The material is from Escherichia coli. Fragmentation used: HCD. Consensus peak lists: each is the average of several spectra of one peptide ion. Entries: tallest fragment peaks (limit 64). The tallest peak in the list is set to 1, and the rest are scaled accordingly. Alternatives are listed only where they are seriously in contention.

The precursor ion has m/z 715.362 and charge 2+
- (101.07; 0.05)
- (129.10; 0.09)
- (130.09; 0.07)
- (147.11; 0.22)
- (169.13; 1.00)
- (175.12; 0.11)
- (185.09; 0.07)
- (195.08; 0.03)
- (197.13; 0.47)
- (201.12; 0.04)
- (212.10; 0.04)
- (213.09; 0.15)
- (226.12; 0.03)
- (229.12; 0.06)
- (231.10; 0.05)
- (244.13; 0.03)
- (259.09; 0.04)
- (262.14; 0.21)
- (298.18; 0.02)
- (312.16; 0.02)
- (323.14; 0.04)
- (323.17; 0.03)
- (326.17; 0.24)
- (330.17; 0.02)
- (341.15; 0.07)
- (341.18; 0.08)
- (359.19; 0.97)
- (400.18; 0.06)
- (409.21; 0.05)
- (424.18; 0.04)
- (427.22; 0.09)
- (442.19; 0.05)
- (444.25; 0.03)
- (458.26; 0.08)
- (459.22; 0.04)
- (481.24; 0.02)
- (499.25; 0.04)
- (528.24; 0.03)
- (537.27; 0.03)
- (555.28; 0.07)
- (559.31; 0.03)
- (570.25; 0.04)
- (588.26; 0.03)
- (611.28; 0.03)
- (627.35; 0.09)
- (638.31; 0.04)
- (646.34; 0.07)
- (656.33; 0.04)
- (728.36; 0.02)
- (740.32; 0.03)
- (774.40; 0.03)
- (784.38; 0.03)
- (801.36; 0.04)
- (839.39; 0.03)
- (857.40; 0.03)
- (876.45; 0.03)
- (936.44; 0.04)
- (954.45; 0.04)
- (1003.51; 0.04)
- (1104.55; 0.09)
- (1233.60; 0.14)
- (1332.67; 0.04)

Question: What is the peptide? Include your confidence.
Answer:
  PVETQTQSTVPDK [99%]

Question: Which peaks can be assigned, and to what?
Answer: immonium Q (101.07), y1-H2O (129.10), y1-NH3 (130.09), y1 (147.11), a2 (169.13), int(PD-CO) (185.09), b2 (197.13), int(TV) (201.12), int(PD) (213.09), int(VE) (229.12), int(ET) (231.10), y2-H2O (244.13), y2 (262.14), a3 (298.18), int(VPD) (312.16), b3 (326.17), int(VET) (330.17), y3-H2O (341.18), y3 (359.19), b4-H2O (409.21), b4 (427.22), y4 (458.26), int(TQTQ) (459.22), b5-H2O (537.27), b5 (555.28), y5 (559.31), b6-H2O (638.31), y6 (646.34), b6 (656.33), y7 (774.40), b7 (784.38), b9-H2O (954.45), y9 (1003.51), y10 (1104.55), y11 (1233.60), y12 (1332.67)

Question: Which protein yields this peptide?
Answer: LPS-assembly lipoprotein LptM (lptM, P0ADN6), residues 41 to 53.

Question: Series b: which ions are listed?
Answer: b2, b3, b4, b5, b6 and b7.